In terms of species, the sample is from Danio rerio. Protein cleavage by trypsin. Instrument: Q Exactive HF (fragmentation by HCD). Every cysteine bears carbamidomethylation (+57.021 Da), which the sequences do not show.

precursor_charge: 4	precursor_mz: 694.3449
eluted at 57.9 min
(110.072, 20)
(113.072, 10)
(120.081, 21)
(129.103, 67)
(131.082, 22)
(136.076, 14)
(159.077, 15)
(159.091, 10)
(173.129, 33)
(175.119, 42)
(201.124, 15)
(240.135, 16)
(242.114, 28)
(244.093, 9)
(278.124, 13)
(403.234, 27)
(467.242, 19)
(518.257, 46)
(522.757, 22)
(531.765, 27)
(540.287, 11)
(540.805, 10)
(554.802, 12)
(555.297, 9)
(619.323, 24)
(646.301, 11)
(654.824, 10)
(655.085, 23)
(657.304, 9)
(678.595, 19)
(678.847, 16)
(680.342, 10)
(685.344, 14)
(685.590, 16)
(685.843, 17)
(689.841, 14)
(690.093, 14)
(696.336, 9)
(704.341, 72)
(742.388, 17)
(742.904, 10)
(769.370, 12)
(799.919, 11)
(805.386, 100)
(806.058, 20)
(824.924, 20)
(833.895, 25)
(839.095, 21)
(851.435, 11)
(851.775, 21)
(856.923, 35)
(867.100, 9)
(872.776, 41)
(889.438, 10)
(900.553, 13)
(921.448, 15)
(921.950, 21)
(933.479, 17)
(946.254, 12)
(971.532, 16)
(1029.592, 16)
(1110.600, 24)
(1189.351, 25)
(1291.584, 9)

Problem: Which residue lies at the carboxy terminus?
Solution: R, that is, arginine.

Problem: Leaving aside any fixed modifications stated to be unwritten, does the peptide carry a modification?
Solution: Yes, as follows: oxidation on M8.

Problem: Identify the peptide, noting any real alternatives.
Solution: GTTVVRPM[Oxidation]LHEFVNDEKTWDIDR (confident)

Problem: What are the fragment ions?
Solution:
805.386,y6
704.341,y5
518.257,y4
175.119,y1
872.776,y21^3+
856.923,b15^2+
173.129,int. TV-CO
242.114,b3-H2O
403.234,y3
531.765,y8^2+
833.895,y13^2+
619.323,b11^2+
131.082,a2
522.757,y8-H2O^2+
839.095,y20^3+
120.081,imm(F)
921.950,b16^2+ isotope
110.072,imm(H)
806.058,y19^3+
467.242,y7^2+
742.388,b13^2+
933.479,y7
971.532,b9
159.077,b2
201.124,int. TV
921.448,b16^2+
690.093,prec-NH3^4+
689.841,prec-H2O^4+
769.370,y12^2+
554.802,b10^2+
646.301,y10^2+
654.824,y21^4+
159.091,imm(W)
1291.584,y10